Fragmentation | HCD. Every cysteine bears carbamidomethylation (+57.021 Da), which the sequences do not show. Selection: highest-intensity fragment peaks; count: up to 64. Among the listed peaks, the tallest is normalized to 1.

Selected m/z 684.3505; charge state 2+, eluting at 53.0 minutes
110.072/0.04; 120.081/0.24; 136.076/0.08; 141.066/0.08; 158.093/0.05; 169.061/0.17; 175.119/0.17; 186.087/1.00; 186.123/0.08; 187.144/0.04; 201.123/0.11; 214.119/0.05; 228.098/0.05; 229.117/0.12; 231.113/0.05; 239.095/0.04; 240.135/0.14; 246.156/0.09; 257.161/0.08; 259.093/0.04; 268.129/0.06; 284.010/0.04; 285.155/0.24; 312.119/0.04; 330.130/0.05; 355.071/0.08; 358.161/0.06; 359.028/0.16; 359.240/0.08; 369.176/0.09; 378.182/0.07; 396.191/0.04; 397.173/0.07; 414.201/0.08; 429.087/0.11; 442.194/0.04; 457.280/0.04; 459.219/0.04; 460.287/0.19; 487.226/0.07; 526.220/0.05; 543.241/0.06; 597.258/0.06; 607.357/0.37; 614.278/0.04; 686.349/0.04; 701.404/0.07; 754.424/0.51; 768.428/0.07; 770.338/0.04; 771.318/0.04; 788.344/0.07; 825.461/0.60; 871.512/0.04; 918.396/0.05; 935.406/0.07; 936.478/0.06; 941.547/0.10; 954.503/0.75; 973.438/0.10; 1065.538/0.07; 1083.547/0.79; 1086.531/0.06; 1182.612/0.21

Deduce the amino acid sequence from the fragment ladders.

A neutral mass of 1366.686 Da follows from the precursor at m/z 684.3505 with charge 2+.

Take water plus a proton (19.018) as the start and read the y series from the C-terminus:
y1 175.119: +156.101 = R
y2 246.156: +71.037 = A
y3 359.240: +113.084 = L/I
y4 460.287: +101.047 = T
y5 607.357: +147.070 = F
y6 754.424: +147.067 = F
y7 825.461: +71.037 = A
y8 954.503: +129.042 = E
y9 1083.547: +129.044 = E
y10 1182.612: +99.065 = V
Interval from the last y ion to the full peptide (MH+): 185.08 = a gap that may be A + N, or G + Q (this step gives no order)

b ladder as read from the N-terminus, with a proton (1.007) as the base:
b2 186.087: +185.080 = a gap that may be A + N, or G + Q (this step gives no order)
b3 285.155: +99.068 = V
b4 414.201: +129.046 = E
b5 543.241: +129.040 = E
b6 614.278: +71.037 = A

That gives {185.080}VEEAFFTLAR; these steps do not settle the rest. L is written for L/I.

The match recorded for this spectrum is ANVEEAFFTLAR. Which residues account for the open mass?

AN weighs 185.080, for the gap of 185.080.
Calculated mass 1366.688 Da; observed 1366.686 Da.

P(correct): 0.99
What each peak is:
120.081,immonium F
158.093,a2
169.061,b2-NH3
175.119,y1
186.087,b2
186.123,internal NV-CO
201.123,internal VE-CO
214.119,internal NV
229.117,internal VE
246.156,y2
257.161,a3
259.093,internal EE
268.129,b3-NH3
285.155,b3
312.119,internal EEA-H2O
330.130,internal EEA
358.161,internal VEE
359.240,y3
396.191,b4-H2O
397.173,b4-NH3
414.201,b4
460.287,y4
526.220,b5-NH3
543.241,b5
607.357,y5
614.278,b6
754.424,y6
825.461,y7
954.503,y8
1065.538,y9-H2O
1083.547,y9
1182.612,y10